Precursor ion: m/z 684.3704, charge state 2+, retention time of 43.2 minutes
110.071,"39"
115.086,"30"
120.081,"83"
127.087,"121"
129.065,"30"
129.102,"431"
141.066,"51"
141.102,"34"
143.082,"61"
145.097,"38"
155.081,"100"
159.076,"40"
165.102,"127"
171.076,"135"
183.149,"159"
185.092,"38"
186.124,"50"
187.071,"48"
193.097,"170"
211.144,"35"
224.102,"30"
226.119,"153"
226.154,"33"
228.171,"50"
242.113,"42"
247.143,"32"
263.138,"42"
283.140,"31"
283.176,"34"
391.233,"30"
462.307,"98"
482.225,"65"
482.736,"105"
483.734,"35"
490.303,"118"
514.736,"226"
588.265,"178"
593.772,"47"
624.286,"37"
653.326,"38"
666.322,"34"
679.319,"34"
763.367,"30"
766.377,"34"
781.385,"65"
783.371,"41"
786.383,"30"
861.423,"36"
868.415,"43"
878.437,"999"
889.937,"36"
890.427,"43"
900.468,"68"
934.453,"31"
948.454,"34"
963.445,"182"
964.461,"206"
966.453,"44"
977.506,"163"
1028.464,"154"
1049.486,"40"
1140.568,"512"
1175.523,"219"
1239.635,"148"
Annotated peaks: 211.144: b2-NH3+, 228.171: b2+, 391.233: b3+, 462.307: a4+, 490.303: b4+, 653.326: y5+, 763.367: y6-H2O+, 781.385: y6+, 878.437: y7+, 977.506: y8+, 1140.568: y9+, 1239.635: y10+
Best match: KVYVPQSRVEY, probability 99%
Modifications: none | Chemical formula: C63H98N16O18 | Neutral mass: 1366.726 Da | Order taken from the database: S7-Y11

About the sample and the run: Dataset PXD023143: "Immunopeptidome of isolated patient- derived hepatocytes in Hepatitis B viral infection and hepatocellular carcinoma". Material from Homo sapiens was analysed. Experimental condition: extract: HLA-I bound peptides (immunoprecipitation). The peptides were measured without protease digestion. The fragmentation method was HCD, and the measurements were made on Orbitrap Fusion Lumos.